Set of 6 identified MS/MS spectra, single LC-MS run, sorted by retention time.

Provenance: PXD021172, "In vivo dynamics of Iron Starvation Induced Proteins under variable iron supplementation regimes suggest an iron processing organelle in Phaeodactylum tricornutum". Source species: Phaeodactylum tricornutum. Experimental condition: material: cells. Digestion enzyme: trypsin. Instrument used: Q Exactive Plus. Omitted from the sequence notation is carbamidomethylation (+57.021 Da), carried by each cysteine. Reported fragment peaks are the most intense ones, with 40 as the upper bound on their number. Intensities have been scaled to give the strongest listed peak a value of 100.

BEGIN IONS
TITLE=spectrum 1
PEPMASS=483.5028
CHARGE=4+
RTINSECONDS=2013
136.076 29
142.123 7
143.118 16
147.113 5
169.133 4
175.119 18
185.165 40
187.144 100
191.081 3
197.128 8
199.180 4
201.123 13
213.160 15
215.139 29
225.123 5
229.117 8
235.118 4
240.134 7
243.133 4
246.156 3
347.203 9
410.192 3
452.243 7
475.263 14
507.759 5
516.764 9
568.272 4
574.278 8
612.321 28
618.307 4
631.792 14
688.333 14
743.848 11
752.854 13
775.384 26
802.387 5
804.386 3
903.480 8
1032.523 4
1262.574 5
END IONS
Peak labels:
  175.119 y1
  246.156 y2
  347.203 y3
  475.263 y4
  612.321 y5
  775.384 y6
  903.480 y7
  452.243 y7^2+
  1032.523 y8
  516.764 y8^2+
  574.278 y9^2+
  1262.574 y10
  631.792 y10^2+
  688.333 y11^2+
  752.854 y12^2+
  802.387 y13^2+
  215.139 b2
  507.759 y8-H2O^2+
  743.848 y12-H2O^2+
  197.128 b2-H2O
  187.144 a2
  185.165 int LV-CO
  201.123 int VE-CO
  213.160 int LV
  225.123 int EL-H2O
  229.117 int VE
  243.133 int EL
  136.076 immonium Y
Potential peptides:
  TILVELDDEKYHQTAR | almost certain, 99%
Mods: none | Elemental formula: C84H135N23O29 | Monoisotopic mass: 1929.9796 Da | Bonds covered: 14 of 15 | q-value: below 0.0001 | Neutral mass: 1929.982 Da

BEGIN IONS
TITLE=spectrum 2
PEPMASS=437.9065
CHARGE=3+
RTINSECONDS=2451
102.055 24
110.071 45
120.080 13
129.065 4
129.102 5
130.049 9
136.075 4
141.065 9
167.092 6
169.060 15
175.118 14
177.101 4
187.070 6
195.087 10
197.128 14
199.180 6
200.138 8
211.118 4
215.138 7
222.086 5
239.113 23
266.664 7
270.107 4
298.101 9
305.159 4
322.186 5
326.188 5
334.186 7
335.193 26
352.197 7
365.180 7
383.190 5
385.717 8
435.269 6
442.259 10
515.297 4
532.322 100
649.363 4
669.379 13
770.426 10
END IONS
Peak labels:
  175.118 y1
  322.186 y2
  435.269 y3
  532.322 y4
  266.664 y4^2+
  669.379 y5
  335.193 y5^2+
  770.426 y6
  385.717 y6^2+
  442.259 y7^2+
  187.070 b2
  305.159 y2-NH3
  515.297 y4-NH3
  169.060 b2-H2O
  298.101 b3-H2O
  102.055 a1
  197.128 int LT-H2O
  211.118 int TH-CO
  215.138 int LT
  239.113 int TH
  334.186 int LTH-H2O
  352.197 int LTH
  110.071 immonium H
  120.080 immonium F
Potential peptides:
  EGEILTHPIFR | almost certain, 99%
Mods: none | Elemental formula: C60H94N16O17 | Monoisotopic mass: 1310.6983 Da | Bonds covered: 8 of 10 | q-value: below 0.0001 | Neutral mass: 1310.698 Da

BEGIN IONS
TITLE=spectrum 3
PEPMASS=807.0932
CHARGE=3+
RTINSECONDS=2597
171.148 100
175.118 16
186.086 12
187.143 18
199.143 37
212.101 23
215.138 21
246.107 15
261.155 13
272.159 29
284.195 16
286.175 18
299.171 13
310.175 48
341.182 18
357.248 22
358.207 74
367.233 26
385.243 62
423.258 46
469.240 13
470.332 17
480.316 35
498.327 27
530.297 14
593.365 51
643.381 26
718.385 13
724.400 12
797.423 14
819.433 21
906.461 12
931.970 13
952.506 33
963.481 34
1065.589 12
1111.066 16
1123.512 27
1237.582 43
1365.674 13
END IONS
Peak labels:
  261.155 y2
  358.207 y3
  1237.582 y10
  1365.674 y11
  931.970 y16^2+
  1111.066 y20^2+
  199.143 b2
  286.175 b3
  341.182 y3-NH3
  469.240 y4-NH3
  724.400 b8-H2O
  171.148 a2
  246.107 int SGT
  272.159 int GTL
  299.171 int LGQ
Potential peptides:
  VVSGTLGQLQAKPNEFTYQPNK | highly likely, 90%
Mods: none | Elemental formula: C108H171N29O34 | Monoisotopic mass: 2418.2543 Da | Bonds covered: 7 of 21 | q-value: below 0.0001 | Neutral mass: 2418.258 Da

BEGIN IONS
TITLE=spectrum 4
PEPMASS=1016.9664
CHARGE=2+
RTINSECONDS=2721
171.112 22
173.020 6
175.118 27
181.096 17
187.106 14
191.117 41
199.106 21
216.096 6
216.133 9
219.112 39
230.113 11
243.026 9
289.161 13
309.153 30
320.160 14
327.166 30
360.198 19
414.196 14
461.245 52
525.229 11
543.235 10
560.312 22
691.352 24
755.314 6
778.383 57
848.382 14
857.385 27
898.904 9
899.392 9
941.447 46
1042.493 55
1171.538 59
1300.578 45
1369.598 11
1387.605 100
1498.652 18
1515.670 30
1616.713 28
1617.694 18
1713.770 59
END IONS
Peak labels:
  175.118 y1
  289.161 y2
  360.198 y3
  461.245 y4
  560.312 y5
  691.352 y6
  778.383 y7
  941.447 y8
  1042.493 y9
  1171.538 y10
  1300.578 y11
  1387.605 y12
  1515.670 y13
  1616.713 y14
  1713.770 y15
  857.385 y15^2+
  219.112 b2
  320.160 b3
  1369.598 y12-H2O
  1498.652 y13-NH3
  848.382 y15-H2O^2+
  898.904 y16-H2O^2+
  899.392 y16-NH3^2+
  191.117 a2
  171.112 int TP-CO
  181.096 int TP-H2O
  199.106 int TP
  216.096 int QS
  230.113 int TQ
  309.153 int PTQ-H2O
  327.166 int PTQ
  414.196 int PTQS
  543.235 int PTQSE
Potential peptides:
  AFTPTQSEETYSMVTANR | almost certain, 99%
Mods: none | Elemental formula: C86H133N23O32S | Monoisotopic mass: 2031.9208 Da | Bonds covered: 16 of 17 | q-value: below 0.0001 | Neutral mass: 2031.918 Da

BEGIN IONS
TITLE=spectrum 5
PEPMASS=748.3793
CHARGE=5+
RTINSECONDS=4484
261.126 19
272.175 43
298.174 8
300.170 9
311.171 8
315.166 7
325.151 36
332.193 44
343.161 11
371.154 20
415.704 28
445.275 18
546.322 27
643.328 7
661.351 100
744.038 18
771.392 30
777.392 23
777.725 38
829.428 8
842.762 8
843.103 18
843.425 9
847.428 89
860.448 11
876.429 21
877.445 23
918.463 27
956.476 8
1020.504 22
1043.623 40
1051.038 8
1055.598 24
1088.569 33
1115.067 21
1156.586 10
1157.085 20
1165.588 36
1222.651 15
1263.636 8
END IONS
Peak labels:
  332.193 y3
  445.275 y4
  546.322 y5
  661.351 y6
  847.428 y7
  918.463 y8
  300.170 b2
  1115.067 b19^2+
  1165.588 b20^2+
  777.392 b20^3+
  315.166 y3-NH3
  829.428 y7-H2O
  415.704 y7-NH3^2+
  1156.586 b20-H2O^2+
  1157.085 b20-NH3^2+
  1263.636 b22-H2O^2+
  272.175 a2
  311.171 int PVN
  777.725 b20^3+ M+1
Potential peptides:
  WIQELKDKFESEGKPVNAETITEFAWDTLNAK | highly likely, 90%
Mods: none | Elemental formula: C170H257N41O54 | Monoisotopic mass: 3736.8625 Da | Bonds covered: 9 of 31 | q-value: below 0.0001 | Neutral mass: 3736.860 Da

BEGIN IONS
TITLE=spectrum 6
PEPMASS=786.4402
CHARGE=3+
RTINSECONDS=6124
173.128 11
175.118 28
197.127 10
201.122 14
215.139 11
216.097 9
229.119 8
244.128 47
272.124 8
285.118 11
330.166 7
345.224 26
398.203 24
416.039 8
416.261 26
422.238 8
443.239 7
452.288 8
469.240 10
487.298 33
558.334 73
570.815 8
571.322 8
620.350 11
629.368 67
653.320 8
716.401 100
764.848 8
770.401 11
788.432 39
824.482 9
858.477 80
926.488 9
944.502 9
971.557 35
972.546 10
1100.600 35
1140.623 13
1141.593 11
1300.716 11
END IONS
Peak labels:
  175.118 y1
  345.224 y3
  416.261 y4
  487.298 y5
  558.334 y6
  629.368 y7
  716.401 y8
  858.477 y10
  971.557 y11
  1100.600 y12
  1300.716 y14
  216.097 b3
  944.502 b11
  285.118 b4-H2O
  398.203 b5-H2O
  469.240 b6-H2O
  770.401 b9-H2O
  926.488 b11-H2O
  1140.623 b13-H2O
  173.128 int SL-CO
  197.127 int LT-H2O
  201.122 int SL
  215.139 int LT
  229.119 int VE
  330.166 int TVE
Potential peptides:
  SGASLATTVGVLTVELAASAAAAGLR | almost certain, 99%
Mods: none | Elemental formula: C101H177N29O35 | Monoisotopic mass: 2356.2962 Da | Bonds covered: 13 of 25 | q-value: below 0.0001 | Neutral mass: 2356.299 Da